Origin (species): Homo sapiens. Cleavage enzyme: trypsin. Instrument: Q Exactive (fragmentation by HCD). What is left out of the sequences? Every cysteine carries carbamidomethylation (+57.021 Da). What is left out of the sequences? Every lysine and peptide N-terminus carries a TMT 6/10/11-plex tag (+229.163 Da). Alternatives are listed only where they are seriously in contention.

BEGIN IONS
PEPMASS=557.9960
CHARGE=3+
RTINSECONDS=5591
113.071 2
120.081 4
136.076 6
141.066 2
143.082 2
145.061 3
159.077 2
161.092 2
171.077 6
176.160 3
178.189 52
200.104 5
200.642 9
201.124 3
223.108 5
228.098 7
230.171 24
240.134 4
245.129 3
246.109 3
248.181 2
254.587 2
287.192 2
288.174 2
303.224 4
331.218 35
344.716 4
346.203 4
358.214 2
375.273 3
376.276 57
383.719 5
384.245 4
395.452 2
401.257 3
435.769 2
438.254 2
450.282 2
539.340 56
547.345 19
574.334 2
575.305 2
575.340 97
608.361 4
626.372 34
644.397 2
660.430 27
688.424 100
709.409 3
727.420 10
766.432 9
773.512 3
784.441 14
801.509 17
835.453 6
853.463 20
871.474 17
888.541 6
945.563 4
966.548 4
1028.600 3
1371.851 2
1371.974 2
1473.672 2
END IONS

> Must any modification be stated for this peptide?
No.

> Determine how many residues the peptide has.
It contains 11 residues.

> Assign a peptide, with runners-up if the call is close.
{"TPFLLSGTSYK": 0.99}

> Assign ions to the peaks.
- 376.276: y1
- 539.340: y2
- 626.372: y3
- 727.420: y4
- 784.441: y5
- 871.474: y6
- 331.218: b1
- 575.340: b3
- 688.424: b4
- 801.509: b5
- 888.541: b6
- 945.563: b7
- 608.361: y3-H2O
- 709.409: y4-H2O
- 766.432: y5-H2O
- 383.719: y5-H2O^2+
- 853.463: y6-H2O
- 966.548: y7-H2O
- 1028.600: b8-H2O
- 303.224: a1
- 547.345: a3
- 660.430: a4
- 773.512: a5
- 141.066: int GT-H2O
- 145.061: int SG
- 159.077: int GT
- 201.124: int LS
- 228.098: int SGT-H2O
- 245.129: int PF
- 246.109: int SGT
- 358.214: int PFL
- 120.081: imm(F)
- 136.076: imm(Y)
- 230.171: whole tag

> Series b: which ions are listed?
b1, b3, b4, b5, b6 and b7.

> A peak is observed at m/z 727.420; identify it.
At m/z 727.420: y4, corresponding to the last 4 residues (TSYK), charge 1+.